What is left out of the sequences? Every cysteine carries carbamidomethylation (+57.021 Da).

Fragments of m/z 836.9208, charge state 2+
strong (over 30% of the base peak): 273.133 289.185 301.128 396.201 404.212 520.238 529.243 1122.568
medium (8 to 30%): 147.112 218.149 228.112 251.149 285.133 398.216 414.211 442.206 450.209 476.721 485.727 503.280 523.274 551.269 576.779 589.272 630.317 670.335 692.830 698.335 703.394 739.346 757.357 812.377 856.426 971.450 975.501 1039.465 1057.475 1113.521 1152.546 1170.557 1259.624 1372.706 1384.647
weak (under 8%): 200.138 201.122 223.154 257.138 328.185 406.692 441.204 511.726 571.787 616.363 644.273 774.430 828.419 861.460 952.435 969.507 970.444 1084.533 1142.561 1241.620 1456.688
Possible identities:
1. HYLHFNSASLVDAAK: secure
Molecular formula: C76H113N21O22
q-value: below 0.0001
Protein: Deoxyhypusine synthase (Fjoh_2810, A5FG35)
Position in protein: 12-26
Species: Flavobacterium johnsoniae
Precursor neutral mass: 1671.827 Da
Order not shown by the fragments: H1-Y2
Marked peaks: 147.112 y1, 200.138 y2-18, 201.122 y2-17, 218.149 y2, 223.154 internal-LH-28, 251.149 internal-LH, 257.138 internal-HF-28, 273.133 a2, 285.133 internal-HF, 289.185 y3, 301.128 b2, 328.185 internal-LVD, 396.201 b3-18, 398.216 internal-LHF, 404.212 y4, 414.211 b3, 441.204 b7-18^2, 450.209 b7^2, 476.721 b8-18^2, 485.727 b8^2, 503.280 y5, 520.238 b9-18^2, 523.274 a4, 529.243 b9^2, 551.269 b4, 576.779 b10-18^2, 616.363 y6, 630.317 y12^2, 692.830 b12^2, 698.335 b5, 703.394 y7, 774.430 y8, 812.377 b6, 861.460 y9, 952.435 b8-18, 970.444 b8, 975.501 y10, 1039.465 b9-18, 1057.475 b9, 1122.568 y11, 1142.561 a10, 1152.546 b10-18, 1170.557 b10, 1241.620 y12-18, 1259.624 y12, 1372.706 y13, 1384.647 b12

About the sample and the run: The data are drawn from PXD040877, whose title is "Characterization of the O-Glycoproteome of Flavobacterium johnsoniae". Source species: Flavobacterium johnsoniae UW101. The sample: strain: UW101; material: soluble fraction; extract: SDS-PAGE gel bands, trypsin digest. Protease used: trypsin. Note that the instrument was Orbitrap Fusion Lumos.